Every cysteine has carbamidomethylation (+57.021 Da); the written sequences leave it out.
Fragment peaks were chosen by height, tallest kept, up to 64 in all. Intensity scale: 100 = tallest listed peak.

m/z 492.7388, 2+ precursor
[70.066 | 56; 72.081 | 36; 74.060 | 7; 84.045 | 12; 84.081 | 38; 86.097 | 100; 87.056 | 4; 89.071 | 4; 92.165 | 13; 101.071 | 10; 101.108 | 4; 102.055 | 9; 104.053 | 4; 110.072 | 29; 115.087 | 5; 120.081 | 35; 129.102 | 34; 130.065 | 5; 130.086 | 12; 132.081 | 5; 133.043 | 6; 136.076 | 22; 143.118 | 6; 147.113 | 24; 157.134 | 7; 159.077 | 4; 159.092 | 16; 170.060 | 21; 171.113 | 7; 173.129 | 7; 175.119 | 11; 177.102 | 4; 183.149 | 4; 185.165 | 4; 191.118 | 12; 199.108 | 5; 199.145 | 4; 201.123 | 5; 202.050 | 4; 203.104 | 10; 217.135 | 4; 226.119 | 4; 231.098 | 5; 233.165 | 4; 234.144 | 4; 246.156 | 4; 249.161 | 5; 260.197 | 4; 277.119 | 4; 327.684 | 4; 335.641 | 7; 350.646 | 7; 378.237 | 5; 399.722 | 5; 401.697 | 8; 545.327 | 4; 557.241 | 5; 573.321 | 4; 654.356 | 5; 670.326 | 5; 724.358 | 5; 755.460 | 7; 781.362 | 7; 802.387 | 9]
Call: WQIYCSK (prob. 0.98)
Modified residues: only the fixed ones | Matched intensity: 41% | Backbone bonds with an ion: 4 of 6 | Precursor neutral mass: 983.463 Da
Peak labels: 86.097 (imm L/I), 84.081 (imm K-NH3), 129.102 (y1-H2O), 147.113 (y1), 136.076 (imm Y), 159.092 (imm W), 130.086 (y1-NH3), 84.045 (imm Q-NH3), 101.071 (imm Q), 781.362 (y6-NH3), 133.043 (imm C(cam)), 670.326 (y5), 557.241 (y4), 234.144 (y2), 101.108 (imm K)

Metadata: Taxon: Mus musculus. For digestion, trypsin was used. Precursors were fragmented using HCD; instrument: Q Exactive.